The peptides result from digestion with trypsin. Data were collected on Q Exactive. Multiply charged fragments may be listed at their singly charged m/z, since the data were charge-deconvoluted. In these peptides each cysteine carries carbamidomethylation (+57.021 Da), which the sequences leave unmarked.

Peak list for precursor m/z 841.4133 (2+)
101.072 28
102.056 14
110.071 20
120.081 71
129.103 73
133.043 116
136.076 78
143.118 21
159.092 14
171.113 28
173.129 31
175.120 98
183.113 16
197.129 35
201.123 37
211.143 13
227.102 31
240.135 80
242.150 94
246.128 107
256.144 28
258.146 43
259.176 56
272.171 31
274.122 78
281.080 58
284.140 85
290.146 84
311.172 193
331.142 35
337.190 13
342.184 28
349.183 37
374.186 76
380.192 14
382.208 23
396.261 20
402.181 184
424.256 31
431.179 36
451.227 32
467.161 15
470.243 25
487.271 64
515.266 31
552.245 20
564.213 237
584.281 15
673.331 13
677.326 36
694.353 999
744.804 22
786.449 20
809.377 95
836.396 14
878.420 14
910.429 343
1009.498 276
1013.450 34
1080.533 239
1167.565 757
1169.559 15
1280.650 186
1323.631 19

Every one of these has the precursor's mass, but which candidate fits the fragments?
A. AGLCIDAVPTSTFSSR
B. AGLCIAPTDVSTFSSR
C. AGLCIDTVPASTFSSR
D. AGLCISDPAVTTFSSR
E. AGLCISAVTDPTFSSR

Candidate E. Looking at matched b and y ions, we get 8 for A, 8 for B, 8 for C, 9 for D and 14 for E.

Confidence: 0.99
Peak identities: 175.120: y1, 349.183: y3, 694.353: y6, 809.377: y7, 910.429: y8, 1009.498: y9, 1080.533: y10, 1167.565: y11, 584.281: y11++, 1280.650: y12, 242.150: b3, 402.181: b4, 515.266: b5, 673.331: b7, 677.326: y6-NH3, 101.072: a2, 374.186: a4, 487.271: a5, 143.118: GL-CO internal, 171.113: GL internal, 173.129: IS-CO internal, 183.113: IS-H2O internal, 201.123: IS internal, 240.135: SAV-H2O internal, 246.128: LC-CO internal, 258.146: SAV internal, 274.122: LC internal, 331.142: GLC internal, 120.081: Imm-F, 133.043: Imm-C(cam)